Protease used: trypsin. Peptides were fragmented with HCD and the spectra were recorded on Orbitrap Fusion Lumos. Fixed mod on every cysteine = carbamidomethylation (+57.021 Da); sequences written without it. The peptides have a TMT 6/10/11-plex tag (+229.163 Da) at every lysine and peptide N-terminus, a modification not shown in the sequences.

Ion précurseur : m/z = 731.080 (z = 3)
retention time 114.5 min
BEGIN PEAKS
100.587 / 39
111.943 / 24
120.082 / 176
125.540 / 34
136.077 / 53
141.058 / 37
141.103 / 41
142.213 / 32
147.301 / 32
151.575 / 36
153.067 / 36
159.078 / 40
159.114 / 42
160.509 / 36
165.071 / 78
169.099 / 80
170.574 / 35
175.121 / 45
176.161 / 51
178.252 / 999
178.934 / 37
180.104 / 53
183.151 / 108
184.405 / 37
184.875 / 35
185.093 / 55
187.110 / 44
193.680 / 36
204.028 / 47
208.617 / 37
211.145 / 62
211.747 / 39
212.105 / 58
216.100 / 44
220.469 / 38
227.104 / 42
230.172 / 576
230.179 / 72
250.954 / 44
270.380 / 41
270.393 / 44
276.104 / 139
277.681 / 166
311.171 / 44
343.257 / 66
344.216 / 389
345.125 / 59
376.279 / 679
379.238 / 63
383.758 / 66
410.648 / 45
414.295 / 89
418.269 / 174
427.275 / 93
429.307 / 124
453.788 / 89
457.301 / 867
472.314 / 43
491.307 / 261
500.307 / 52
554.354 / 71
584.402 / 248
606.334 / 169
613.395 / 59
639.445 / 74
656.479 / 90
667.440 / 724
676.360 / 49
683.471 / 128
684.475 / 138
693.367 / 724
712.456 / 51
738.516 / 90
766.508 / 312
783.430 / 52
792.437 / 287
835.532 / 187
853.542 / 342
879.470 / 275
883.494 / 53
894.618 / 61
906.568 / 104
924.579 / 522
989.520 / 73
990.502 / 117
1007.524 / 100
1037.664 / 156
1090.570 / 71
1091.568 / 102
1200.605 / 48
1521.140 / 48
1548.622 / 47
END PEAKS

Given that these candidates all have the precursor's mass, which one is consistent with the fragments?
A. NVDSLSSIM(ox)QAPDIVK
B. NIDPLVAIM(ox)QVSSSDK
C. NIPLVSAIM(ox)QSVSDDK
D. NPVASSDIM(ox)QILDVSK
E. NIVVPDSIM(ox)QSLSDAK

Result: C, NIPLVSAIM(ox)QSVSDDK. b and y ions matched: 3 for A, 4 for B, 15 for C, 2 for D and 3 for E.

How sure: 0.99
Assigned peaks:
  159.078 SA internal
  159.114 VS-CO internal
  169.099 VS-H2O internal
  183.151 IP-CO internal
  187.110 VS internal
  211.145 IP internal
  216.100 QS internal
  230.172 whole tag
  276.104 M(ox)Q internal
  344.216 b1
  376.279 y1
  429.307 a2
  457.301 b2
  491.307 y2
  554.354 b3
  606.334 y3
  639.445 a4
  667.440 b4
  693.367 y4
  738.516 a5
  766.508 b5
  792.437 y5
  835.532 b6-H2O
  853.542 b6
  879.470 y6
  906.568 b7-H2O
  924.579 b7
  989.520 y7-H2O
  990.502 y7-NH3
  1007.524 y7
  1037.664 b8
  1090.570 y8-CH4SO